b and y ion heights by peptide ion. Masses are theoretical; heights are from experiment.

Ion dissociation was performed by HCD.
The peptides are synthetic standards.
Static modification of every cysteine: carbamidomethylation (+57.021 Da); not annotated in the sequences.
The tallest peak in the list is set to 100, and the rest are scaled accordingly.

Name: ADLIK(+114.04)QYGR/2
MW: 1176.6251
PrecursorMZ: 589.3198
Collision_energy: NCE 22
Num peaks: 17
175.119 7 y1
187.071 4 b2
232.140 26 y2
300.155 43 b3
395.204 22 y3
413.239 24 b4
439.746 23 y6²⁺
496.288 55 y7²⁺
523.262 44 y4
553.801 10 y8²⁺
655.377 23 b5
765.400 100 y5
783.436 10 b6
878.484 24 y6
946.499 20 b7
991.568 6 y7
1003.521 5 b8

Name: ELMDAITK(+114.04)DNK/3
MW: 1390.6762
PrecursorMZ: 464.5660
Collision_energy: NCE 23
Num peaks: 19
147.113 14 y1
243.134 12 b2
261.156 33 y2
309.664 18 y4²⁺
360.188 90 y5²⁺
376.183 23 y3
416.730 44 y6²⁺
452.248 33 y7²⁺
509.762 88 y8²⁺
560.238 14 b5
566.271 13 b9²⁺
575.282 100 y9²⁺
618.321 24 y4
631.824 5 y10²⁺
673.323 3 b6
719.368 93 y5
832.452 13 y6
903.489 10 y7
1018.516 6 y8

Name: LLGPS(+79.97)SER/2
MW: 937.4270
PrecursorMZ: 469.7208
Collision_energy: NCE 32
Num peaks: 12
175.119 25 y1
227.175 56 b2
284.197 12 b3
304.162 7 y2
328.126 81 y5²⁺
356.637 70 y6²⁺
391.194 32 y3
413.179 40 y7²⁺
558.192 22 y4
655.245 6 y5
712.266 100 y6
825.350 13 y7

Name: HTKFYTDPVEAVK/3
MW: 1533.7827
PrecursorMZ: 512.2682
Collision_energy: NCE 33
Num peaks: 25
147.113 28 y1
239.114 14 b2
246.181 9 y2
317.218 15 y3
321.695 49 y6²⁺
339.174 7 b5²⁺
379.208 2 y7²⁺
389.698 4 b6²⁺
446.261 24 y4
447.211 33 b7²⁺
495.738 7 b8²⁺
514.277 6 b4
545.329 14 y5
609.793 14 b10²⁺
642.382 100 y6
645.312 7 b11²⁺
648.845 3 y11²⁺
677.341 6 b5
699.369 3 y12²⁺
757.409 23 y7
778.388 3 b6
858.457 17 y8
893.415 12 b7
1021.520 5 y9
1168.589 4 y10

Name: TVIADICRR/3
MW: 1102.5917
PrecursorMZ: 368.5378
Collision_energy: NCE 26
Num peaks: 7
175.119 2 y1
201.123 7 b2
302.671 10 y4²⁺
360.185 2 y5²⁺
395.703 12 y6²⁺
452.245 100 y7²⁺
501.779 19 y8²⁺

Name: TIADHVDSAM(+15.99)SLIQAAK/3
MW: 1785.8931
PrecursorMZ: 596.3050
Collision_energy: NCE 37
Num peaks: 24
145.097 4 y3²⁺
147.113 52 y1
215.139 50 b2
218.150 45 y2
286.176 2 b3
289.187 70 y3
417.246 59 y4
420.198 3 b8²⁺
529.235 3 b10²⁺
530.330 100 y5
637.330 25 b6
643.414 27 y6
693.856 6 y13²⁺
730.446 70 y7
752.357 25 b7
786.888 3 y15²⁺
839.389 27 b8
877.481 13 y8
910.427 33 b9
1035.550 3 y10
1057.462 6 b10
1144.494 4 b11
1150.577 11 y11
1249.646 4 y12